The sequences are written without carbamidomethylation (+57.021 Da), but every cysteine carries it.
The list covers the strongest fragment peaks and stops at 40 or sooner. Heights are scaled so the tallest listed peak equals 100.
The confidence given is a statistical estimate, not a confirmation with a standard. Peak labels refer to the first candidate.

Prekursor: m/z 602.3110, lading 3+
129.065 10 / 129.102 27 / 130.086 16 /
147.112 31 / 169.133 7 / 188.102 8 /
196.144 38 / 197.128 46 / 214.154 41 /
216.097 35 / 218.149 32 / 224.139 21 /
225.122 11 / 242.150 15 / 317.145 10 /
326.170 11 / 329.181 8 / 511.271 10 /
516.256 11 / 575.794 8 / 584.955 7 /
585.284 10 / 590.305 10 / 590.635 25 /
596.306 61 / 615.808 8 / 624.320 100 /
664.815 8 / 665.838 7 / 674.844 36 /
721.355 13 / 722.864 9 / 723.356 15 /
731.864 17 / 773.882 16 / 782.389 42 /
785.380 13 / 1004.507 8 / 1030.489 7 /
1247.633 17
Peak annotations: 129.10 (y1-H2O) | 130.09 (y1-NH3) | 147.11 (y1) | 188.10 (int(TN-CO)) | 214.15 (a2) | 216.10 (int(TN)) | 218.15 (y2) | 224.14 (b2-H2O) | 225.12 (b2-NH3) | 242.15 (b2) | 317.15 (int(TNT)) | 326.17 (b3-NH3) | 329.18 (y3-NH3) | 511.27 (y8++) | 575.79 (y9++) | 596.31 (parent-H2O+++) | 615.81 (y10-NH3++) | 624.32 (y10++) | 664.82 (b11-H2O++) | 665.84 (y11-H2O++) | 674.84 (y11++) | 721.36 (b12-H2O++) | 722.86 (y12-H2O++) | 723.36 (y12-NH3++) | 731.86 (y12++) | 773.88 (y13-NH3++) | 782.39 (y13++) | 785.38 (b13-H2O++) | 1004.51 (y8-NH3) | 1247.63 (y10)
Interpretation: QLTNTPEQDRYLQAK, probability 99%
Mass error: -0.2 ppm | Bond coverage: 8 of 14 | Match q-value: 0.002

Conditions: Species listed for the study: Naja mossambica and Naja nigricincta nigricincta. Conditions of this sample: material: venom; extract: unstained SDS-PAGE, in-gel trypsin digestion; method: DDA re-run with precursor exclusion list. The proteins underwent trypsin digestion.